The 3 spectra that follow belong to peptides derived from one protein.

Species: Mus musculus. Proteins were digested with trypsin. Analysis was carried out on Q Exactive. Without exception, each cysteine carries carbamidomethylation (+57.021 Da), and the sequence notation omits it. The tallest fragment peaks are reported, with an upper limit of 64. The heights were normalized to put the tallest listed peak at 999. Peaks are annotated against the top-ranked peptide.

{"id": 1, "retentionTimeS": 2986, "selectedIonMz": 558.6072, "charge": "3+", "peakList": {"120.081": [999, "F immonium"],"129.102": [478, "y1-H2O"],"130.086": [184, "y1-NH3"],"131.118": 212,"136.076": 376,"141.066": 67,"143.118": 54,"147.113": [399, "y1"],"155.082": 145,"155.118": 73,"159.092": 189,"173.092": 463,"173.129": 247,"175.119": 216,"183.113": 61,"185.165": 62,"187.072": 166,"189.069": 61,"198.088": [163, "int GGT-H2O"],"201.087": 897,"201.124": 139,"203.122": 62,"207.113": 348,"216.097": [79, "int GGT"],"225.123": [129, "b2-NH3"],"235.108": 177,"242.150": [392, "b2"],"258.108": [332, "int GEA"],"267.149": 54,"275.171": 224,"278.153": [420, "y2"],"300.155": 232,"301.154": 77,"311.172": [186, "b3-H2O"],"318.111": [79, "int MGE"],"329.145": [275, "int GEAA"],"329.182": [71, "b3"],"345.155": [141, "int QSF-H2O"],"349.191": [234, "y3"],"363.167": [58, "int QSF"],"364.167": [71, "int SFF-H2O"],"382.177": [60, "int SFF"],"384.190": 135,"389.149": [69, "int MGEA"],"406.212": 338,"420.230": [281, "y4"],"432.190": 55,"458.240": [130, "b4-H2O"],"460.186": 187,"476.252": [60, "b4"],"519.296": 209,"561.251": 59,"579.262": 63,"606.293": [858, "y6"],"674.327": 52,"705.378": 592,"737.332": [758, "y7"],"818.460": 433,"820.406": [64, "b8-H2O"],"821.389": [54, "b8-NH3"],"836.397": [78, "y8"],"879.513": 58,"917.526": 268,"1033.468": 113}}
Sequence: LQSFFGGTVMGEAAMK 99%

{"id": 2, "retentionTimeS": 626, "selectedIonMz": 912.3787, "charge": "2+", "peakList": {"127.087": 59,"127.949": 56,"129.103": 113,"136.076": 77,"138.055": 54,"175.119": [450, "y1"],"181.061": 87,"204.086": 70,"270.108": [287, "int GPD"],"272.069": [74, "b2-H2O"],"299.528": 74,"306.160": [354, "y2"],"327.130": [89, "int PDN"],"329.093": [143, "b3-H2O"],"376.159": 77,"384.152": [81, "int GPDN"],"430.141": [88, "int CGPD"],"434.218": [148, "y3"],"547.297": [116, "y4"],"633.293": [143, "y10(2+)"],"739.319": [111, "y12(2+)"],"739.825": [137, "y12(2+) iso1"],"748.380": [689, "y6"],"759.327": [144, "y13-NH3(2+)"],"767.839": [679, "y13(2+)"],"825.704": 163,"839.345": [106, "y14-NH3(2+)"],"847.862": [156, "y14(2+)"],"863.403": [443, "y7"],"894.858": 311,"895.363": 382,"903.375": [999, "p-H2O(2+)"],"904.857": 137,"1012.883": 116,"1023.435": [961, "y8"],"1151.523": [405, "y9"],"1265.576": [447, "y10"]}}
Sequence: ECGPDNKCDSNLQMR 99%

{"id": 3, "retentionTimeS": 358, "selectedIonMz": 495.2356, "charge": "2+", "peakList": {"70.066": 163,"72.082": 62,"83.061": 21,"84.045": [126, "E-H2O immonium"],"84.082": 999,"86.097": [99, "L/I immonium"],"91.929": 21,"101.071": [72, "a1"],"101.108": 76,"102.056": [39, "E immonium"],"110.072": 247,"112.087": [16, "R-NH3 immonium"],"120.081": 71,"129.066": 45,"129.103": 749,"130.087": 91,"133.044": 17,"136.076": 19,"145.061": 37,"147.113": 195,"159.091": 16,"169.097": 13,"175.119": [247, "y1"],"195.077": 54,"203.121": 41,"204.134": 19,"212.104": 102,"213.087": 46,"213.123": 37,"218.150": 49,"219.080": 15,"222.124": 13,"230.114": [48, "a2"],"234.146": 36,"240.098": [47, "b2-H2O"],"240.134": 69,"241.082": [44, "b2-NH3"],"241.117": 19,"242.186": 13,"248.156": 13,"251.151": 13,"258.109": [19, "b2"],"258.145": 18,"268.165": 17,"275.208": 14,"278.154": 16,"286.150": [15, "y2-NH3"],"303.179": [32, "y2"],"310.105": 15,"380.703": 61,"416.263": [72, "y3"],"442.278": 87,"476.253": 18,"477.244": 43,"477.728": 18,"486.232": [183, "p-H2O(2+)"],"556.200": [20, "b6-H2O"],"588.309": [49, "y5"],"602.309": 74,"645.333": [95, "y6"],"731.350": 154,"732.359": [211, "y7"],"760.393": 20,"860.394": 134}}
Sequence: QESGGDLQR 99%

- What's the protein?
  Integrin alpha-3 (Itga3, Q62470).

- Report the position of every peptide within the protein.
  QESGGDLQR (287-295), ECGPDNKCDSNLQMR (615-629), LQSFFGGTVMGEAAMK (773-788).

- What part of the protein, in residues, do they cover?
  The peptides cover 40 of the 1053 residues, i.e. 4%.